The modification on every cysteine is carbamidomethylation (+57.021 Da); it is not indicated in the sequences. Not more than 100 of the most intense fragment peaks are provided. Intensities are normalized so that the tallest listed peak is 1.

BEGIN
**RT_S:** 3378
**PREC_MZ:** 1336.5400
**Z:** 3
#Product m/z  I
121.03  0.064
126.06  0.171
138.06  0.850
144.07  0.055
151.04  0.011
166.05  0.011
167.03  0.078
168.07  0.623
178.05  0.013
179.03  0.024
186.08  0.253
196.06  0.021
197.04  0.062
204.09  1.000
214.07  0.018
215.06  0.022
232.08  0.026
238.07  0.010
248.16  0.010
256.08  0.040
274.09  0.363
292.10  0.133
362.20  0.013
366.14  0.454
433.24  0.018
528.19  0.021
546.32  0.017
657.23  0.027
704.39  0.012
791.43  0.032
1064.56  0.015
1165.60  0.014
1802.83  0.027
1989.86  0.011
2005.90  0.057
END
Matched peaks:
- y2 +TK, 248.16
- y3 +N, 362.20
- y4 +A, 433.24
- y5 +L, 546.32
- y7 +SA, 704.39
- y8 +S, 791.43
- y11 +SSV, 1064.56
- y12 +T, 1165.60
- HexNAc fragment oxonium, 138.06
- HexNAc fragment oxonium, 144.07
- HexNAc-2H2O oxonium, 168.07
- HexNAc-H2O oxonium, 186.08
- HexNAc oxonium, 204.09
- NeuAc-H2O oxonium, 274.09
- NeuAc oxonium, 292.10
- HexHexNAc oxonium, 366.14
- Hex2HexNAc oxonium, 528.19
- HexHexNAcNeuAc oxonium, 657.23
- Y0, 1802.83
- Y1, 2005.90
Proposed peptide: DFN(HexNAc4Hex5NeuAc2)CTTSSVSSALANTK
Confidence: 90%
Formula: C157H255N27O91S
Calculated monoisotopic mass: 4006.5877 Da
Backbone bonds with an ion: 8 of 16
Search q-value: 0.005

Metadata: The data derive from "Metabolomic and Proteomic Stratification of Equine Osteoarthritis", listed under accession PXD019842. The sample originates from Equus caballus. The sample: material: synovial fluid; extract: ProteoMiner depleted. Proteins were proteolysed with trypsin. Mass spectrometer used: Q Exactive.